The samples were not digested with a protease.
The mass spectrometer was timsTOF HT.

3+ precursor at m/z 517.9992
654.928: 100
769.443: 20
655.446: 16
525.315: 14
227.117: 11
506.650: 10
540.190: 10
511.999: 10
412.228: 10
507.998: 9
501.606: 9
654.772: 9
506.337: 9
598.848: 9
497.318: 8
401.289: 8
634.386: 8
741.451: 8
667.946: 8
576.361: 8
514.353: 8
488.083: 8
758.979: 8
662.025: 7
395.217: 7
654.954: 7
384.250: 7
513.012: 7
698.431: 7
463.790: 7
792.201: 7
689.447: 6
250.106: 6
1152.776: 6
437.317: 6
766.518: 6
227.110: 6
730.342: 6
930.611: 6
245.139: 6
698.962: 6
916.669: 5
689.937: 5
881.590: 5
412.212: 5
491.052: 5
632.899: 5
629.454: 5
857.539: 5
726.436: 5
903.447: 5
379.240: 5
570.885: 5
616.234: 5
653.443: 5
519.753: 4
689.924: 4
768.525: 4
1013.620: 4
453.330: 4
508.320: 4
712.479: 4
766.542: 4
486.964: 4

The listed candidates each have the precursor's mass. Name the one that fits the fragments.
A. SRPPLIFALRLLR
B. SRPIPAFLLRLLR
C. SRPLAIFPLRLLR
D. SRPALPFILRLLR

D
Matched b and y ions by option: 5 for A, 7 for B, 6 for C and 10 for D.

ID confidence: 99%
Ions assigned:
- 654.928: y11++
- 769.443: b7
- 525.315: b5
- 227.117: b2-NH3
- 511.999: precursor-H2O+++
- 412.228: b4
- 497.318: a5
- 401.289: y3
- 576.361: b10++
- 689.447: b12++
- 766.518: y6-NH3
- 930.611: y7
- 632.899: b11++
- 570.885: y9++
- 653.443: y5-NH3